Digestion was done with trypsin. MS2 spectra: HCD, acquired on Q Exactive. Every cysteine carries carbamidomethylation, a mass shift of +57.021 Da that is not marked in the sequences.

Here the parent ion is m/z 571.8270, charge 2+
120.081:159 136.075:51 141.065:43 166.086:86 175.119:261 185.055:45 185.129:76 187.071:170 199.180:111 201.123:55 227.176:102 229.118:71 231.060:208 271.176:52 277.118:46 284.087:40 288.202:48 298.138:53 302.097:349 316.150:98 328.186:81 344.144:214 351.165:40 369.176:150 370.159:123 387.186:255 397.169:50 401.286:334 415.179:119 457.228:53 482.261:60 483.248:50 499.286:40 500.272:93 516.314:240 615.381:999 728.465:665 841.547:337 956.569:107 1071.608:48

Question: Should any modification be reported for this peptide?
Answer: Yes. Modification entry: deamidation on N2.

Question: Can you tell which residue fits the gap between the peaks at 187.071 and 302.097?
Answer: Subtraction gives 115.026, which matches the residue mass of aspartate (D) (115.027).

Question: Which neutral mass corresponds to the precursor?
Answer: 1141.639 Da [(m/z − 1.00728) × 2].

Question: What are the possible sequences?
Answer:
1. AN[Deamidated]DLIVDLLR | confident

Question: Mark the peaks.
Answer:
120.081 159 ?
136.075 51 ?
141.065 43 ?
166.086 86 ?
175.119 261 y1+
185.055 45 ?
185.129 76 ?
187.071 170 b2+
199.180 111 int. LI-CO
201.123 55 int. DL-CO
227.176 102 int. LI
229.118 71 int. DL
231.060 208 int. N[Deamidated]D
271.176 52 y2-NH3+
277.118 46 ?
284.087 40 b3-H2O+
288.202 48 y2+
298.138 53 ?
302.097 349 b3+
316.150 98 ?
328.186 81 int. IVD
344.144 214 int. N[Deamidated]DL
351.165 40 ?
369.176 150 ?
370.159 123 ?
387.186 255 a4+
397.169 50 b4-H2O+
401.286 334 y3+
415.179 119 b4+
457.228 53 int. N[Deamidated]DLI
482.261 60 ?
483.248 50 ?
499.286 40 y4-NH3+
500.272 93 ?
516.314 240 y4+
615.381 999 y5+
728.465 665 y6+
841.547 337 y7+
956.569 107 y8+
1071.608 48 y9+

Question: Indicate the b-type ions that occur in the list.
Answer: b2, b3 and b4.

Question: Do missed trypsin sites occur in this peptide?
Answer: Missed sites: 0.

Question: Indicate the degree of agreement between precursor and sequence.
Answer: The deviation from the calculated m/z of 571.8244 is +4.5 ppm.

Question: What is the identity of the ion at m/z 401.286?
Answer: Ion y3+ is the peak at m/z 401.286: the last 3 residues (LLR), charge 1+.